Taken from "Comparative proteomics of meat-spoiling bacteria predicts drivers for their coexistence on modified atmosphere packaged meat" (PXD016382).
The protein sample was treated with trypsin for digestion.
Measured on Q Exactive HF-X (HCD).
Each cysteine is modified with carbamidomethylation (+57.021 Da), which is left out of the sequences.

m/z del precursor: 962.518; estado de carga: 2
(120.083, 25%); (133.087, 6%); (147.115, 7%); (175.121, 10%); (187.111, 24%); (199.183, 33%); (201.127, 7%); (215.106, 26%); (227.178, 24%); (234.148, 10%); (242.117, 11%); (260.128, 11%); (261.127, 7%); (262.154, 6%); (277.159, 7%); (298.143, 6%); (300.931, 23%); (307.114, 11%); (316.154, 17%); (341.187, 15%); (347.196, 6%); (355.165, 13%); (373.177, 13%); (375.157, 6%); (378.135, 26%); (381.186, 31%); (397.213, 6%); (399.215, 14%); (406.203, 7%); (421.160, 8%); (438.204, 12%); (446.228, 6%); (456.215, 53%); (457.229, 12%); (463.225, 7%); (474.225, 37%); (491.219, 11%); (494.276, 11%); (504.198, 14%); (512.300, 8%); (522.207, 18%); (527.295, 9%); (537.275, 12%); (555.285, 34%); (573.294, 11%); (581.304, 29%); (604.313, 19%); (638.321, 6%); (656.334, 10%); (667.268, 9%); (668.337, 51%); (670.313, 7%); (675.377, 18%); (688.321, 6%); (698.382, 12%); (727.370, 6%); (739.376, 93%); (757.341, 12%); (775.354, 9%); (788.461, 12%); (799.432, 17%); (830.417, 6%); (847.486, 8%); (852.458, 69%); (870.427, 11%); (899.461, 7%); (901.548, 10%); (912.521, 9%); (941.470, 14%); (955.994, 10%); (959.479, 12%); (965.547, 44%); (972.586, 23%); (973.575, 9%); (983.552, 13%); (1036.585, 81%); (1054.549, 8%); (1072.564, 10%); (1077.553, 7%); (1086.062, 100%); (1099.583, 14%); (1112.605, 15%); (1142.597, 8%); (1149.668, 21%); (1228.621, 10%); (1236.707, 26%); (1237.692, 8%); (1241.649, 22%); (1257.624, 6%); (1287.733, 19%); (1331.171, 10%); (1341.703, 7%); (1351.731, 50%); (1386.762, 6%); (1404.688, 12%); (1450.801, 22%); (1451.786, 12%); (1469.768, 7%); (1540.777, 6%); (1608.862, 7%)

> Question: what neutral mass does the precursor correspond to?
It comes to 1923.021 Da, via (m/z − 1.00728) × 2.

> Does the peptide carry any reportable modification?
Yes. Mods: oxidation on M17.

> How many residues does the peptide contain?
Its length is 19 residues.

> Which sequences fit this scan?
1. DVTGTVDSIALIASSIM[+15.9949]SK | 0.99

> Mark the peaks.
y1	147.115
a2	187.111
internal VT	201.127
b2	215.106
y2	234.148
internal TGT-H2O	242.117
internal TGT	260.128
b3-H2O	298.143
b3	316.154
b4-H2O	355.165
b4	373.177
y3	381.186
a5	446.228
b5-H2O	456.215
b5	474.225
y4	494.276
b6-H2O	555.285
b6	573.294
y5	581.304
y6	668.337
b7-H2O	670.313
y7-CH4SO	675.377
b7	688.321
y7	739.376
b8-H2O	757.341
b8	775.354
y8-CH4SO	788.461
y8	852.458
b9-H2O	870.427
y9-CH4SO	901.548
b10-H2O	941.470
b10	959.479
y9	965.547
y10-CH4SO	972.586
y10	1036.585
b11-H2O	1054.549
b11	1072.564
y11	1149.668
y12	1236.707
y13-CH4SO	1287.733
y13	1351.731
y14	1450.801
y16	1608.862
Likely also present: LLFDDIPYLEQAQIEHDNFAQVLR, charge 3, m/z 963.17; its peaks: y1 175.121, b2 227.178, y7 847.486, y9 1099.583, y10 1228.621, y11 1341.703, y12 1469.768